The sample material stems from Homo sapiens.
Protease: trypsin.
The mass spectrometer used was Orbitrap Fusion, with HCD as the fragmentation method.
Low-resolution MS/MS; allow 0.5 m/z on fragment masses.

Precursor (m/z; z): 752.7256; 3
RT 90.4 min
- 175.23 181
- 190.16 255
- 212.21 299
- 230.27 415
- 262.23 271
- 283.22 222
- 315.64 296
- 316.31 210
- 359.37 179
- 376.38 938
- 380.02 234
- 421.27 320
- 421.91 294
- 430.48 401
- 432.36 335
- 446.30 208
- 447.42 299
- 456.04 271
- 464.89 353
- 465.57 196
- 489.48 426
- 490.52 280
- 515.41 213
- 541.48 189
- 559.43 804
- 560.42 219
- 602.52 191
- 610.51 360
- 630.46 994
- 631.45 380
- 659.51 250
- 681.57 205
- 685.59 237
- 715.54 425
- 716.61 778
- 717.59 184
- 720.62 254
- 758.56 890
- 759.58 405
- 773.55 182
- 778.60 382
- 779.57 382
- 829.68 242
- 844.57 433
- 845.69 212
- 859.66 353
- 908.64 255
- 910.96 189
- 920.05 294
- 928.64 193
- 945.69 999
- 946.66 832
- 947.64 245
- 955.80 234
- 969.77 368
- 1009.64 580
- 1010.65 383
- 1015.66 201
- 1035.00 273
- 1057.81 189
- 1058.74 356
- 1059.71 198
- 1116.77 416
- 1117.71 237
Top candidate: (+229.16)-ESLAQTSSTITESLM(+15.99)GISR
Match probability: 0.99
Lower-ranked matches: -
Mods: a TMT 6/10/11-plex tag on the N-terminus and oxidation on M15
Calculated monoisotopic mass: 2255.1518 Da
Precursor mass error: +1.4 ppm
Intensity explained: 35%
Bond coverage: 12 of 18
Protein: Vesicle transport protein SEC20 (BNIP1, Q12981)
Residues: 129-147
Species: Homo sapiens
Observed mass: 2255.155 Da
Explained peaks: 175.23 is y_1, 262.23 is y_2, 359.37 is b_1, 380.02 is b_5++, 432.36 is y_4, 446.30 is b_2, 541.48 is b_3-H2O, 559.43 is b_3, 560.42 is b_3 iso1, 602.52 is a_4, 630.46 is b_4, 631.45 is b_4 iso1, 758.56 is b_5, 759.58 is b_5 iso1, 779.57 is y_7, 859.66 is b_6, 908.64 is y_8, 928.64 is b_7-H2O, 1009.64 is y_9, 1010.65 is y_9 iso1, 1015.66 is b_8-H2O